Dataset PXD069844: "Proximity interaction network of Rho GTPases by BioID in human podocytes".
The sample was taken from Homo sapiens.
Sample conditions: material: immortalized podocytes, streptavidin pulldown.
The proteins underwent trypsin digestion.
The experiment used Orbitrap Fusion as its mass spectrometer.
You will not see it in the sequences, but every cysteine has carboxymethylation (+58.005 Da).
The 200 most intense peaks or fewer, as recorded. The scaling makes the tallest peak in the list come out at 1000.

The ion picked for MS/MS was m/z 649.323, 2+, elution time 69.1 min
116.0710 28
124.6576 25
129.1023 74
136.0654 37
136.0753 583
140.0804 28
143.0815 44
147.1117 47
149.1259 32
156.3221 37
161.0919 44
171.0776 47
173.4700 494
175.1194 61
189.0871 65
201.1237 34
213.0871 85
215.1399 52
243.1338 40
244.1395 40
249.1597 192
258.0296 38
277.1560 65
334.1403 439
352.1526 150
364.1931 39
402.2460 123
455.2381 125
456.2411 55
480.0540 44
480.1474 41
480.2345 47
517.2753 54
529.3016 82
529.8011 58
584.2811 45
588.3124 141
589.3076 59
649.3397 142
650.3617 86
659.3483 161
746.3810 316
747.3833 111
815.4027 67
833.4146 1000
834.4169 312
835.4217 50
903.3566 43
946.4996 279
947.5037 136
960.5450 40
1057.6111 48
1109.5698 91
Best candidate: STYISSAADNIR - high, 99%
Modified residues: none
Elemental formula: C54H88N16O21
Protein: Golgin subfamily A member 5 (GOLGA5, Q8TBA6)
Location: 60-71
Protein's organism: Homo sapiens
Measured neutral mass: 1296.631 Da
Residues the ladder does not order: S1-T2, N10-I11
Fragment assignments: 175.1194 y1; 402.2460 y3; 517.2753 y4; 588.3124 y5; 659.3483 y6; 746.3810 y7; 833.4146 y8; 946.4996 y9; 1109.5698 y10; 189.0871 b2; 352.1526 b3; 815.4027 y8-H2O; 171.0776 b2-H2O; 334.1403 b3-H2O; 161.0919 a2; 143.0815 int. AA; 201.1237 int. IS; 249.1597 int. YI-CO; 277.1560 int. YI; 136.0753 imm. Y; 747.3833 y7+i; 834.4169 y8+i; 835.4217 y8+2i; 947.5037 y9+i